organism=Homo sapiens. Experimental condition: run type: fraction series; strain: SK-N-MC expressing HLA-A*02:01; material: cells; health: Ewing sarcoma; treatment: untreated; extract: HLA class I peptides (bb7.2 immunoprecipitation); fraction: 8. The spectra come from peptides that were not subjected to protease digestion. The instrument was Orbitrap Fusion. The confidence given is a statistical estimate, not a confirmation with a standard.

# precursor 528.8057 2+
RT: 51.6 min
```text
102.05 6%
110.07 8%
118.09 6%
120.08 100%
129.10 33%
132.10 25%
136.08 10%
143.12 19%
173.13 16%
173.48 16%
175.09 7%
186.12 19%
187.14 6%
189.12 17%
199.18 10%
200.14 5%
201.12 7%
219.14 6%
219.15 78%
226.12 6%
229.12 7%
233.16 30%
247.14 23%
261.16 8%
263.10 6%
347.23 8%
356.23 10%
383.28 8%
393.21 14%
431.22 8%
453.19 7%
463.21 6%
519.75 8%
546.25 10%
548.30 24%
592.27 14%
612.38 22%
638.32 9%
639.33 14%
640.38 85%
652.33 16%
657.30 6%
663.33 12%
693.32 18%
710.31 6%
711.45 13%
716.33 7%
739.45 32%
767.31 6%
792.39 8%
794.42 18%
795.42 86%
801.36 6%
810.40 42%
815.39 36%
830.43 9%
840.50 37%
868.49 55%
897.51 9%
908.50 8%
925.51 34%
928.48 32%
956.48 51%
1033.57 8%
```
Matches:
* LLRQEVEGL - 0.99
PTMs: none
Molecular formula: C46H81N13O15
Calculated monoisotopic mass: 1055.5975 Da
Intensity explained: 28%
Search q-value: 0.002
Protein match: Tastin (TROAP, Q12815)
Organism: Homo sapiens
Measured neutral mass: 1055.597 Da
Labelled peaks: 132.10: y(1) | 189.12: y(2) | 830.43: y(7) | 383.28: b(3) | 640.38: b(5) | 739.45: b(6) | 868.49: b(7) | 925.51: b(8) | 199.18: a(2) | 612.38: a(5) | 711.45: a(6) | 840.50: a(7) | 897.51: a(8) | 102.05: E immonium